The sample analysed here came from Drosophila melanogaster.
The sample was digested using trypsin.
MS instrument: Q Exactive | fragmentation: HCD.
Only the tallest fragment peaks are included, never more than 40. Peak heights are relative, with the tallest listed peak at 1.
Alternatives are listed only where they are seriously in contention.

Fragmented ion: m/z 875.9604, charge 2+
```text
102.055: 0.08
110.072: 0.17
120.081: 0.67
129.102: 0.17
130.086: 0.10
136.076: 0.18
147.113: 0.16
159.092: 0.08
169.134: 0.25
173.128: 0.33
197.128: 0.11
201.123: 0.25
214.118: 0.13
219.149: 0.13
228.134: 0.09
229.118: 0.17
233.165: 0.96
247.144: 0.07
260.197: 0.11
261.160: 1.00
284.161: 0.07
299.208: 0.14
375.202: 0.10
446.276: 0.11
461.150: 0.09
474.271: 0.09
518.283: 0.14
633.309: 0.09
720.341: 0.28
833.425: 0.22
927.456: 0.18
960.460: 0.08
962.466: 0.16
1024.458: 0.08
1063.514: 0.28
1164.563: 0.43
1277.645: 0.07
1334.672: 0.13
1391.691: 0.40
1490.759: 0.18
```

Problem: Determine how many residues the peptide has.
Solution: Peptide length = 16 residues.

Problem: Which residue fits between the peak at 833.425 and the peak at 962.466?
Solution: Between the peaks lies a gap of 129.041, matching glutamate (E), for which the residue mass is 129.043.

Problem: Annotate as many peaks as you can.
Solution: 102.055 = immonium E | 120.081 = immonium F | 129.102 = y1-H2O | 130.086 = y1-NH3 | 147.113 = y1 | 173.128 = internal-IS-CO | 201.123 = internal-IS | 214.118 = internal-VGG | 219.149 = internal-FV-CO | 228.134 = internal-GGL | 233.165 = a2 | 247.144 = internal-FV | 260.197 = y2 | 261.160 = b2 | 446.276 = a5 | 461.150 = internal-SDEE | 474.271 = b5 | 518.283 = y4 | 633.309 = y5 | 720.341 = y6 | 833.425 = y7 | 962.466 = y8 | 1063.514 = y9 | 1164.563 = y10 | 1277.645 = y11 | 1334.672 = y12 | 1391.691 = y13 | 1490.759 = y14

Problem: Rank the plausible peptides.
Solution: IFVGGLTTEISDEEIK
Conf.: 0.99

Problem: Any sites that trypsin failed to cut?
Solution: None present.